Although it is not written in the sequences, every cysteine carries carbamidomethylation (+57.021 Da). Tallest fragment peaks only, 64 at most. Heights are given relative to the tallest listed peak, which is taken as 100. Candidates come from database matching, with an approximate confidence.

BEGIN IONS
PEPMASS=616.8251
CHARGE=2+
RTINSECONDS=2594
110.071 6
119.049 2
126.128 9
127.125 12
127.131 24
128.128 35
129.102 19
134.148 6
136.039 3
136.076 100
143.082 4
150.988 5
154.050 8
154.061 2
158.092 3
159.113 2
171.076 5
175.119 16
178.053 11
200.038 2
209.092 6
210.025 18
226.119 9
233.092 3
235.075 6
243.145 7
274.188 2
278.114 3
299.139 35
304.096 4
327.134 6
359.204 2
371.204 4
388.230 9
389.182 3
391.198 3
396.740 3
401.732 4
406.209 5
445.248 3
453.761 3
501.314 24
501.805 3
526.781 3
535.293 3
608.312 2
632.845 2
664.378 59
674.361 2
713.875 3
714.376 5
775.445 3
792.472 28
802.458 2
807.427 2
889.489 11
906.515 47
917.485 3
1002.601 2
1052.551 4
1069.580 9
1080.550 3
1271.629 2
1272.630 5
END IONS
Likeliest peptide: YYNKYINVR, firm
Mods: none; Calculated mass: 1231.6350 Da; Error: +0.6 ppm; Backbone bonds with an ion: 8 of 8; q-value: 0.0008; From protein: ATP synthase F(0) complex subunit f, mitochondrial (Atp5mf, P56135); Taxon: Mus musculus
Ions assigned:
  175.12 y(1) +R
  274.19 y(2) +V
  388.23 y(3) +N
  501.31 y(4) +I
  664.38 y(5) +Y
  792.47 y(6) +K
  396.74 y(6)^2
  906.52 y(7) +N
  453.76 y(7)^2
  1069.58 y(8) +Y
  535.29 y(8)^2
  327.13 b(2) +YY
  158.09 y(1)-NH3
  371.20 y(3)-NH3
  775.45 y(6)-NH3
  889.49 y(7)-NH3
  445.25 y(7)-NH3^2
  1052.55 y(8)-NH3
  526.78 y(8)-NH3^2
  299.14 a(2)
  608.31 precursor-NH3^2
  243.15 internal NK
  278.11 internal YN
  391.20 internal YIN
  406.21 internal YNK
  136.08 immonium Y

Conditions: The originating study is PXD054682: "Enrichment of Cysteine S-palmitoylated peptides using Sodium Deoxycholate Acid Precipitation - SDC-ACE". Organisms in this study: Acyrthosiphon pisum and Mus musculus. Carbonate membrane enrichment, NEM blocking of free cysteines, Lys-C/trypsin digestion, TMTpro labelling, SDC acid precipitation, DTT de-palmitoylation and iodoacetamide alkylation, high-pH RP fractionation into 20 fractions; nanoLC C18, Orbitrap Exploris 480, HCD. Conditions of this sample: material: tissue membrane protein fraction (pooled TMT mix of six tissues); tmt channels: kidney, heart, brain, liver, brown adipose tissue, white adipose tissue (2 replicates each), tissue mixture; extract: SDC-ACE enriched de-palmitoylated peptides; method: TMTpro labelling, high pH RP fractionation, Orbitrap Exploris 480, HCD; fraction: high pH fraction 02. Enzyme: trypsin. Precursor fragmentation: HCD.